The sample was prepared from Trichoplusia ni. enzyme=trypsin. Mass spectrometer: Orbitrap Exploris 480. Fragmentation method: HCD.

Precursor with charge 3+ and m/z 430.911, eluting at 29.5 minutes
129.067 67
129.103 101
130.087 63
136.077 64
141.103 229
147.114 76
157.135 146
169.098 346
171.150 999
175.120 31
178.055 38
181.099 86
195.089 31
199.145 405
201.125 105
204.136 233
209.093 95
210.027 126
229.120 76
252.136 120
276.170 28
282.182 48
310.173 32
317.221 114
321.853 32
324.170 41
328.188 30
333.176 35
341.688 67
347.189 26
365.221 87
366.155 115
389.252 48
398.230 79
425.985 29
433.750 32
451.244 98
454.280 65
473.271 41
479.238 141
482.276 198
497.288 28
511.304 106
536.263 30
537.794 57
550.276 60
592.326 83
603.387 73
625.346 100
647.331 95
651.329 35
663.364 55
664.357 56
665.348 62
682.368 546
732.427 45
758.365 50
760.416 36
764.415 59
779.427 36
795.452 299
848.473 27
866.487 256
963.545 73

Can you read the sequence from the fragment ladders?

Precursor neutral mass is 1289.711 Da (m/z 430.911, charge state 3+).

Reading from the C-terminal end, the y series starts at water plus a proton (19.018):
y1 147.114: +128.096 = K
y2 204.136: +57.022 = G
y3 317.221: +113.085 = L/I
y4 454.280: +137.059 = H
y5 511.304: +57.024 = G
y6 625.346: +114.042 = N
y7 682.368: +57.022 = G
y8 795.452: +113.084 = L/I
y9 866.487: +71.035 = A
y10 963.545: +97.058 = P
From the final y ion to the full peptide (MH+): 327.17 = residues left unassigned

Start at 1.007 (a proton) and follow the b series from the N-terminus:
b2 199.145: +198.138 = a gap consistent with V + V
b3 328.188: +129.043 = E

The steps fix [198.138]EPALGNGHLGK, where a mass stands for residues that they leave open. L is written for L/I.

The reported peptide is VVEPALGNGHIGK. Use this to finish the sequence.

198.138 = VV (calculated 198.137)
The peptide's calculated mass is 1289.709 Da.

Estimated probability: 99%
Ion assignments: 171.150 [a2] | 682.368 [y7] | 199.145 [b2] | 169.098 [int PA] | 795.452 [y8] | 866.487 [y9] | 204.136 [y2] | 141.103 [int PA-CO] | 482.276 [y10(2+)] | 366.155 [int GNGH] | 317.221 [y3] | 511.304 [y5] | 201.125 [int VE-CO] | 129.103 [y1-H2O] | 625.346 [y6] | 398.230 [y8(2+)] | 147.114 [y1] | 229.120 [int VE] | 963.545 [y10] | 341.688 [y7(2+)] | 454.280 [y4] | 130.087 [y1-NH3] | 665.348 [y7-NH3] | 537.794 [y11-H2O(2+)] | 282.182 [int PAL] | 333.176 [y7-NH3(2+)] | 433.750 [y9(2+)] | 321.853 [y10(3+)] | 195.089 [int GH] | 328.188 [b3]